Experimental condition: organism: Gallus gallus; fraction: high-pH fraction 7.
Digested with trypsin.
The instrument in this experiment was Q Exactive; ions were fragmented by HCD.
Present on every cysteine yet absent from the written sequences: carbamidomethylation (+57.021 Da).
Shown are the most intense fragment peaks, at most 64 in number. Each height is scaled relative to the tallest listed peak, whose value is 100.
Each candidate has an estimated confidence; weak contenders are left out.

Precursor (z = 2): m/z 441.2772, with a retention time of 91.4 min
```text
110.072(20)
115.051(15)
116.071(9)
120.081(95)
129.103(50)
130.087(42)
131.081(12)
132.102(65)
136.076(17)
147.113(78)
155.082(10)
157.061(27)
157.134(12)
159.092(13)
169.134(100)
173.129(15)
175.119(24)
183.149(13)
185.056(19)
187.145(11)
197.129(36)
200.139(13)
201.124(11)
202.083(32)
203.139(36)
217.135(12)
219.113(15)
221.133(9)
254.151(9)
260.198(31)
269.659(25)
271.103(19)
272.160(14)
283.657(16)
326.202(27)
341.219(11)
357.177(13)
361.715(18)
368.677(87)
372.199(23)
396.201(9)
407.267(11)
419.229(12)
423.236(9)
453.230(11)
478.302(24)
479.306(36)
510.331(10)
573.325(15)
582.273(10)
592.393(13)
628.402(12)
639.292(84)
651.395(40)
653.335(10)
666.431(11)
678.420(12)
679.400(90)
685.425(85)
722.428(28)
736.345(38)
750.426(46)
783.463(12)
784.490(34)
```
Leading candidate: PVGPASILK, 0.99
Monoisotopic mass: 880.5382 Da
Explained intensity: 28%
From protein: Zinc finger Ran-binding domain-containing protein 2 (ZRANB2, Q5ZLX5)
Species: Gallus gallus
Residues whose order the peaks leave open: P4-I7
Peak identities:
```text
110.072(20) "none"
115.051(15) "none"
116.071(9) "none"
120.081(95) "none"
129.103(50) "y1-H2O"
130.087(42) "y1-NH3"
131.081(12) "none"
132.102(65) "none"
136.076(17) "none"
147.113(78) "y1"
155.082(10) "none"
157.061(27) "none"
157.134(12) "none"
159.092(13) "none"
169.134(100) "a2"
173.129(15) "none"
175.119(24) "none"
183.149(13) "none"
185.056(19) "none"
187.145(11) "none"
197.129(36) "b2"
200.139(13) "none"
201.124(11) "none"
202.083(32) "none"
203.139(36) "none"
217.135(12) "none"
219.113(15) "none"
221.133(9) "none"
254.151(9) "b3"
260.198(31) "y2"
269.659(25) "none"
271.103(19) "none"
272.160(14) "int ASI"
283.657(16) "none"
326.202(27) "none"
341.219(11) "none"
357.177(13) "none"
361.715(18) "none"
368.677(87) "none"
372.199(23) "none"
396.201(9) "none"
407.267(11) "none"
419.229(12) "none"
423.236(9) "none"
453.230(11) "none"
478.302(24) "none"
479.306(36) "none"
510.331(10) "none"
573.325(15) "none"
582.273(10) "none"
592.393(13) "none"
628.402(12) "y6"
639.292(84) "none"
651.395(40) "none"
653.335(10) "none"
666.431(11) "none"
678.420(12) "none"
679.400(90) "none"
685.425(85) "y7"
722.428(28) "none"
736.345(38) "none"
750.426(46) "none"
783.463(12) "none"
784.490(34) "y8"
```